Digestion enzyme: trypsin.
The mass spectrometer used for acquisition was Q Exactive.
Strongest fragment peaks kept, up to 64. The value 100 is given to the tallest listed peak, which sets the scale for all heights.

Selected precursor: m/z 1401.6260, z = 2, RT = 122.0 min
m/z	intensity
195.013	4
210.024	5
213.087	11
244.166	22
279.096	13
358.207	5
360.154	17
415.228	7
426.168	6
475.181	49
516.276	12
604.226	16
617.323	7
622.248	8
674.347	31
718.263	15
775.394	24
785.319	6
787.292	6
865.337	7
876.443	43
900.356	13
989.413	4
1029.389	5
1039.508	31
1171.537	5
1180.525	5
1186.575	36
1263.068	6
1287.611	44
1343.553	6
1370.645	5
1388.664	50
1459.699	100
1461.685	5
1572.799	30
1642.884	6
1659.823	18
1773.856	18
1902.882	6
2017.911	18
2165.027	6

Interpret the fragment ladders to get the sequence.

For the precursor at m/z 1401.6260 in charge state 2+, the neutral mass is 2801.237 Da.

y ions: C-terminus first, starting mass water plus a proton (19.018):
y2 244.166: +225.148 = maybe K + P; order not shown
y3 358.207: +114.041 = N
y4 415.228: +57.021 = G
y5 516.276: +101.048 = T
y6 617.323: +101.047 = T
y7 674.347: +57.024 = G
y8 775.394: +101.047 = T
y9 876.443: +101.049 = T
y10 1039.508: +163.065 = Y
y11 1186.575: +147.067 = F
y12 1287.611: +101.036 = T
y13 1388.664: +101.053 = T
y14 1459.699: +71.035 = A
y15 1572.799: +113.100 = L/I
y16 1659.823: +87.024 = S
y17 1773.856: +114.033 = N
y18 1902.882: +129.026 = E
y19 2017.911: +115.029 = D
Between the last y ion and the whole peptide (MH+): 784.33 = a gap, left open

Take a proton (1.007) as the start and read the b series from the N-terminus:
b2 279.096: +278.089 = maybe D + Y, or M + M(+15.99); order not shown
b3 426.168: +147.072 = F
b 785.319: +359.151 = a gap, left open
b 900.356: +115.037 = D
b 1029.389: +129.033 = E
b 1343.553: +314.164 = maybe K + W; order not shown

What the steps support is <gap 278.089>F<gap 359.151>DENSLATTFYTTGTTGN<gap 225.148>; they leave the rest open. I and L are not distinguished.

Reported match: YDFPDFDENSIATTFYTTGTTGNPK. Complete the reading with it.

Gap 278.089 -> YD (278.090)
Gap 359.151 -> PDF (359.148)
Gap 225.148 -> PK (225.148)
Whole peptide: calculated 2801.234 Da, measured 2801.237.

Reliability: 99%
Fragment ions: 244.166 = y2, 358.207 = y3, 415.228 = y4, 516.276 = y5, 617.323 = y6, 674.347 = y7, 775.394 = y8, 876.443 = y9, 1039.508 = y10, 1186.575 = y11, 1287.611 = y12, 1388.664 = y13, 1459.699 = y14, 1572.799 = y15, 1659.823 = y16, 1773.856 = y17, 1902.882 = y18, 2017.911 = y19, 2165.027 = y20, 279.096 = b2, 426.168 = b3, 785.319 = b6, 900.356 = b7, 1029.389 = b8, 1343.553 = b11, 1370.645 = y13-H2O, 1180.525 = y22-NH3²⁺, 213.087 = internal PD, 360.154 = internal DFP, 475.181 = internal DFPD, 604.226 = internal PDFDE, 718.263 = internal PDFDEN